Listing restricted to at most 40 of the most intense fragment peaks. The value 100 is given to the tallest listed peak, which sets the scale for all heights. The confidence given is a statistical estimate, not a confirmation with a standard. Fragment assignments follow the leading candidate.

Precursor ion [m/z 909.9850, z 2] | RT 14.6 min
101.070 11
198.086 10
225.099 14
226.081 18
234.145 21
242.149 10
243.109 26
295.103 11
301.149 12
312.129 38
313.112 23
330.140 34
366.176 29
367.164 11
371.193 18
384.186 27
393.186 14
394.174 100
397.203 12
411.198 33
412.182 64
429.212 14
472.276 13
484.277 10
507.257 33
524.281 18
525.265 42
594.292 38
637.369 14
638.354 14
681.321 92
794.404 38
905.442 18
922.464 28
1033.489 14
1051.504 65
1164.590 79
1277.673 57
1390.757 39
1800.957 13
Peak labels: y2 234.145; y3 394.174; y4 507.257; y5 594.292; y6 681.321; y7 794.404; y8 922.464; y9 1051.504; y10 1164.590; y11 1277.673; y12 1390.757; b2 243.109; b3 330.140; b4 429.212; y8-NH3 905.442; y9-H2O 1033.489; b2-H2O 225.099; b2-NH3 226.081; b3-H2O 312.129; b3-NH3 313.112; b4-H2O 411.198; b4-NH3 412.182; b5-H2O 524.281; b5-NH3 525.265; b6-H2O 637.369; b6-NH3 638.354; a1 101.070; internal QI 242.149; internal NSV 301.149; internal LEQ 371.193; internal LLEQ 484.277
Match: QNSVLLLEQISSLC[Carbamidomethyl]SK
Chance of being right: 99%
Modified residues: carbamidomethylation on C14; Chemical formula: C77H135N21O27S; Precursor error: -0.1 ppm; Matched intensity: 88%; Cleavages seen: 13 of 15; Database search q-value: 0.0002; Order not shown by the fragments: Q1-N2, S15-K16

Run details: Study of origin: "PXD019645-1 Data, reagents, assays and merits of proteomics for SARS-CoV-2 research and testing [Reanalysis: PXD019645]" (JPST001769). Proteolysis: trypsin. The data come from Orbitrap Fusion Lumos.